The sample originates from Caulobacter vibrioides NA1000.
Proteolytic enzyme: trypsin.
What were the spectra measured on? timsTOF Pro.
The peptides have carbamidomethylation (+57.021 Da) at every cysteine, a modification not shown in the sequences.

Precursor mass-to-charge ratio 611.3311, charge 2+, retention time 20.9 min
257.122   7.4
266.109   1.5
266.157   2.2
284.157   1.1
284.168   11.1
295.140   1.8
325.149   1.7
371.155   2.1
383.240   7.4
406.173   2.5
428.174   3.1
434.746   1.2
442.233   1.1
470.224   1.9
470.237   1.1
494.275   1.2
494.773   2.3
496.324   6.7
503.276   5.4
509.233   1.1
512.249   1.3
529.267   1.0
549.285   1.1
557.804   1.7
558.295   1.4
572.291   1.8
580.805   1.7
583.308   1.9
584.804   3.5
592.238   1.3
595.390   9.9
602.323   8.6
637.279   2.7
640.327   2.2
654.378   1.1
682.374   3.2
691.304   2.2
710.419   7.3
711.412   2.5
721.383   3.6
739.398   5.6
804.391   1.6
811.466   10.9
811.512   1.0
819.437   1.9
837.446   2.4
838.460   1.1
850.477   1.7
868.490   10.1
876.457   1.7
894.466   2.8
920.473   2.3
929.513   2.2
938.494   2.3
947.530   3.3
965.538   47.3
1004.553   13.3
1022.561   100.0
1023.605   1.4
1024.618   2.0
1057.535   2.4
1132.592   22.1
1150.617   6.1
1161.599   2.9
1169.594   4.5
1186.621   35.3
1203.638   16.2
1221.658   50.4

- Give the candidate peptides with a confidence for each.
  AQGPGTDVLVHK
Probability correct: 99%
Next best: n/a

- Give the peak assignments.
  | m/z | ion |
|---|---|
| 257.122 | b3 |
| 284.168 | y2 |
| 371.155 | int(PGTD) |
| 383.240 | y3 |
| 434.746 | y8++ |
| 470.224 | int(PGTDV) |
| 496.324 | y4 |
| 503.276 | y10-NH3++ |
| 512.249 | b6 |
| 529.267 | b11-H2O++ |
| 583.308 | int(PGTDVL) |
| 595.390 | y5 |
| 602.323 | p-H2O++ |
| 710.419 | y6 |
| 811.466 | y7 |
| 850.477 | y8-H2O |
| 868.490 | y8 |
| 920.473 | b10-H2O |
| 938.494 | b10 |
| 947.530 | y9-H2O |
| 965.538 | y9 |
| 1004.553 | y10-H2O |
| 1022.561 | y10 |
| 1057.535 | b11-H2O |
| 1150.617 | y11 |
| 1221.658 | p |